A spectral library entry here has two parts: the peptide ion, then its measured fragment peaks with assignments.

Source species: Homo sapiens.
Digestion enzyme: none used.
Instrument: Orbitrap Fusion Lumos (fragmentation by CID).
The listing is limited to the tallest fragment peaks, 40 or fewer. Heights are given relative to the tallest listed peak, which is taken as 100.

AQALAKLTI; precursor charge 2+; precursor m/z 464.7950
mz[151.142] = 5.6,
mz[151.150] = 2.3,
mz[178.259] = 100.0,
mz[178.268] = 2.0,
mz[183.076] = 3.5 <b2-NH3+>,
mz[200.103] = 8.1 <b2+>,
mz[219.133] = 1.3,
mz[231.170] = 1.3,
mz[233.149] = 1.3 <y2+>,
mz[265.154] = 1.4,
mz[271.140] = 7.2 <b3+>,
mz[300.155] = 2.3,
mz[348.191] = 1.4,
mz[355.070] = 10.1,
mz[384.223] = 3.7 <b4+>,
mz[385.747] = 3.0,
mz[390.741] = 4.9,
mz[397.596] = 4.6,
mz[398.743] = 1.3,
mz[399.246] = 2.6 <b8++>,
mz[399.745] = 20.5,
mz[420.233] = 2.4,
mz[431.085] = 2.6,
mz[446.251] = 3.2,
mz[446.860] = 2.4,
mz[447.118] = 56.3,
mz[447.224] = 2.1,
mz[447.260] = 3.2,
mz[447.277] = 3.1,
mz[474.328] = 3.4 <y4+>,
mz[545.365] = 7.7 <y5+>,
mz[558.004] = 3.4,
mz[658.449] = 8.3 <y6+>,
mz[696.441] = 4.6 <b7+>,
mz[699.417] = 8.6,
mz[711.475] = 3.0 <y7-H2O+>,
mz[722.922] = 3.2,
mz[729.487] = 23.7 <y7+>,
mz[797.489] = 8.2 <b8+>,
mz[798.485] = 8.8
Assignment confidence: 0.99